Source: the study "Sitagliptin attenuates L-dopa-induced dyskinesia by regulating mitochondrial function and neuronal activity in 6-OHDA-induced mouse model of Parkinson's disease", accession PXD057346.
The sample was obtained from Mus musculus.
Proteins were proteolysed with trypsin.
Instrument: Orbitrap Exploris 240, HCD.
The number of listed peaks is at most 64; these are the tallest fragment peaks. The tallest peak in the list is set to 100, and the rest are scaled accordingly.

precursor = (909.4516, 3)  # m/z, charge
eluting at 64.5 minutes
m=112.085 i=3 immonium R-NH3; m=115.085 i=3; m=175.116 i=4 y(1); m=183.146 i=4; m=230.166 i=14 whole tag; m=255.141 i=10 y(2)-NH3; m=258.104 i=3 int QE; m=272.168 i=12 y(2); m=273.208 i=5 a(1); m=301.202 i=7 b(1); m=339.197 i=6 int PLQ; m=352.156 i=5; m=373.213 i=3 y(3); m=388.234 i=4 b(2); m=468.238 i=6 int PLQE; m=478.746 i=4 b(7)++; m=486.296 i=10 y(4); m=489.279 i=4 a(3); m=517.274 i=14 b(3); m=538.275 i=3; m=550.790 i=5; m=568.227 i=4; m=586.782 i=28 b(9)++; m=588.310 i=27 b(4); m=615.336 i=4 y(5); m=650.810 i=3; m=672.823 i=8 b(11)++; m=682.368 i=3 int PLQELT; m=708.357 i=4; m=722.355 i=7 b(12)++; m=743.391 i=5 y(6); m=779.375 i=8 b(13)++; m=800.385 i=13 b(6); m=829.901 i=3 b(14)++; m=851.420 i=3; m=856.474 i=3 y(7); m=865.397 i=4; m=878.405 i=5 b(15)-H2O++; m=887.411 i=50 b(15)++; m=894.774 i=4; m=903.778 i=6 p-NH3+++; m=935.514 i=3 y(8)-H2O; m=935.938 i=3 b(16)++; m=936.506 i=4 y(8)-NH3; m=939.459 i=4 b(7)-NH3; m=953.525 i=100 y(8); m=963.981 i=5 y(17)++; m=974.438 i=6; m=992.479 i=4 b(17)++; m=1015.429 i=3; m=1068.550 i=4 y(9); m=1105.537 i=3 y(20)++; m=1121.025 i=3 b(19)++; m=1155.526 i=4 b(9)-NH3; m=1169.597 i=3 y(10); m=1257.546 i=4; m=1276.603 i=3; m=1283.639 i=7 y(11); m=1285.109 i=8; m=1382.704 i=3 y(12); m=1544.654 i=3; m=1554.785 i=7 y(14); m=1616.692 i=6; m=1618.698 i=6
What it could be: {"[TMT6plex]-ASEAPDRTDATVNTDPLQELTPR": "99%"}
Formula: C111[13C]4H189N32[15N]O43; Theoretical neutral mass: 2725.3722 Da; Error: -14.4 ppm; Matched intensity: 85%; Cleavages seen: 19 of 22; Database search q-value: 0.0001; Protein: KN motif and ankyrin repeat domain-containing protein 4 (Kank4, Q6P9J5); Taxon: Mus musculus